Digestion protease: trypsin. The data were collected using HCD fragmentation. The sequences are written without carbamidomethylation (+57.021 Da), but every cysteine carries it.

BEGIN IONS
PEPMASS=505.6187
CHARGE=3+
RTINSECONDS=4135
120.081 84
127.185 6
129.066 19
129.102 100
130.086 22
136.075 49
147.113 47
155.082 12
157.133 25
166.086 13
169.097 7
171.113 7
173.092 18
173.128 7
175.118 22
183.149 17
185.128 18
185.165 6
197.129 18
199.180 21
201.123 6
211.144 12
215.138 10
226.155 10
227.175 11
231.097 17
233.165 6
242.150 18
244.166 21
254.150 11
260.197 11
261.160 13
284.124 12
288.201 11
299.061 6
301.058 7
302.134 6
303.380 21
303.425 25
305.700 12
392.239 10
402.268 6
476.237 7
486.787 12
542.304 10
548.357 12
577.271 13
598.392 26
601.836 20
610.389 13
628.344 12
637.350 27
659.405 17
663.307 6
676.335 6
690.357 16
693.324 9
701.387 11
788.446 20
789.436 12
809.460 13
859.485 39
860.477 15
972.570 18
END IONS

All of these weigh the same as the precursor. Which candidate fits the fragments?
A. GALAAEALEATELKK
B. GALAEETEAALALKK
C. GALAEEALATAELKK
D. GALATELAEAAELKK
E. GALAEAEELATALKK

D - GALATELAEAAELKK.

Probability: 99%
Peak annotations: 147.113 [y1] | 659.405 [y6] | 788.446 [y7] | 859.485 [y8] | 972.570 [y9] | 486.787 [y9²⁺] | 601.836 [y11²⁺] | 637.350 [y12²⁺] | 129.066 [b2] | 242.150 [b3] | 129.102 [y1-H2O] | 130.086 [y1-NH3] | 542.304 [y10-H2O²⁺] | 628.344 [y12-H2O²⁺] | 284.124 [int. ATE-H2O] | 302.134 [int. ATE]